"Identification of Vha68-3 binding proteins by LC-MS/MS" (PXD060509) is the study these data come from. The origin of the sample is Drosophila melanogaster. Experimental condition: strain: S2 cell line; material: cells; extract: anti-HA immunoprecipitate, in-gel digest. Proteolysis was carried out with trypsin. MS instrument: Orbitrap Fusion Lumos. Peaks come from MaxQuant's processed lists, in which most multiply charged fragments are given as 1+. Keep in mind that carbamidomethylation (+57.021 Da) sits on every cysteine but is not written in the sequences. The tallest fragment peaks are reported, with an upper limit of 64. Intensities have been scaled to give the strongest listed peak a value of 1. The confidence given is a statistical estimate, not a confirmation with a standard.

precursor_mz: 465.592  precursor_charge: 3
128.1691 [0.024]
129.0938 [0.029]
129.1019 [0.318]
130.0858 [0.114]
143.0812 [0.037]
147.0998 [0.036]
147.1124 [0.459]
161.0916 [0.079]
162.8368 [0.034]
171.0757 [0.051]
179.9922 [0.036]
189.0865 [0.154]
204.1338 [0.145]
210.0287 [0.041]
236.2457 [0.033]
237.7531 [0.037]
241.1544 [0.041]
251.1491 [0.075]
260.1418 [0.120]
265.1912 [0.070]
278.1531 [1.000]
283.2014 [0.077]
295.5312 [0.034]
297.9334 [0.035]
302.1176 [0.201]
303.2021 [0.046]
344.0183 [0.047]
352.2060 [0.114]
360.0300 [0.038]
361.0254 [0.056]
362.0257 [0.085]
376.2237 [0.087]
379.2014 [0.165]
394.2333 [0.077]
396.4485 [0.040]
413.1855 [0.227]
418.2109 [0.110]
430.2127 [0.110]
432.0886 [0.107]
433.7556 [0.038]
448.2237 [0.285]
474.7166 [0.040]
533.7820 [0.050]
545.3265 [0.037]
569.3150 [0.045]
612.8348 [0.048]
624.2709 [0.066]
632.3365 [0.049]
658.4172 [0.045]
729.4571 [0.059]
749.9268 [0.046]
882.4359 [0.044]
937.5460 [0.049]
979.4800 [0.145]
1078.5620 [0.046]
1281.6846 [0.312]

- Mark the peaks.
  147.11 [y1 +K], 204.13 [y2 +G], 303.20 [y3 +V], 545.33 [y5 +EL], 658.42 [y6 +I], 729.46 [y7 +A], 433.76 [y8^2+ +H], 937.55 [y9 +A], 569.32 [y11^2+ +AE], 612.83 [y12^2+ +S], 1281.68 [y13 +G], 979.48 [b10], 129.10 [y1-H2O], 130.09 [y1-NH3], 632.34 [y13-H2O^2+]

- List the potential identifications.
  IGSAEAHAIELVGK
Reliability: 99%
Could also be: none